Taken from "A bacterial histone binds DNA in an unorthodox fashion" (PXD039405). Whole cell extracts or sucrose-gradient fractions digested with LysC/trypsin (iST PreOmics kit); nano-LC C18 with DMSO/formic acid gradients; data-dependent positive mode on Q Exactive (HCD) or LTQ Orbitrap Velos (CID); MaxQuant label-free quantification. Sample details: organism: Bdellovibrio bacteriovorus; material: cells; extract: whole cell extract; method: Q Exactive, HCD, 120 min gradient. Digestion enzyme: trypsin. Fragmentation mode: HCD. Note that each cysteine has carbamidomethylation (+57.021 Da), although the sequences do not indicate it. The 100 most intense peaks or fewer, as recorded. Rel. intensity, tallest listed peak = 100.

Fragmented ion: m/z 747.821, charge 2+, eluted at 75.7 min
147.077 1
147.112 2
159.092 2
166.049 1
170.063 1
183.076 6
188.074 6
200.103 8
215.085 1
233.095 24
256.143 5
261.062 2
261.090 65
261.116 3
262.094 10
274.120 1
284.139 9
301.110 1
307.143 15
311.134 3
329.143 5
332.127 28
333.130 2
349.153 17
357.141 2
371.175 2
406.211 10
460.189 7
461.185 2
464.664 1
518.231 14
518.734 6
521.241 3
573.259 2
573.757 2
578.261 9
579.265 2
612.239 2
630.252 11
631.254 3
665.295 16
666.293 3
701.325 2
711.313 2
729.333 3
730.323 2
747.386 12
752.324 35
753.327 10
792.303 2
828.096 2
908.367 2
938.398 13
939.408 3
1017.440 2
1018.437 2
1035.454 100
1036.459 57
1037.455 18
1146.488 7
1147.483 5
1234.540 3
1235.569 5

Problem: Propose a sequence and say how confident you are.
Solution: MEAQPWSSGDVCK (confidence 0.99)

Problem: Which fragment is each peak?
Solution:
- 1035.45: y9
- 261.09: b2
- 1036.46: y9 13C
- 752.32: y7
- 332.13: b3
- 233.10: a2
- 1037.46: y9 13C2
- 665.30: y6
- 307.14: y2
- 518.23: y9^2+
- 938.40: y8
- 630.25: int(PWSSGD)
- 753.33: y7 13C
- 262.09: b2 13C
- 406.21: y3
- 284.14: int(PW)
- 578.26: y5
- 200.10: int(AQ)
- 1146.49: y10-NH3
- 460.19: b4
- 518.73: y9^2+ 13C
- 1147.48: y10-NH3 13C
- 329.14: int(EAQ)
- 256.14: int(PW-CO)
- 666.29: y6 13C
- 631.25: int(PWSSGD) 13C
- 1234.54: y11
- 311.13: int(EAQ-H2O)
- 939.41: y8 13C
- 521.24: y4
- 159.09: immonium W
- 1017.44: y9-H2O
- 573.76: y10-H2O^2+ 13C
- 461.19: y8-NH3^2+
- 573.26: y10-H2O^2+
- 333.13: b3 13C
- 1018.44: y9-H2O 13C
- 579.27: y5 13C
- 147.11: y1
- 274.12: int(WS)

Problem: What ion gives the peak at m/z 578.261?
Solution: mz=578.261; ion=y5; description=the last 5 residues (GDVCK), charge 1+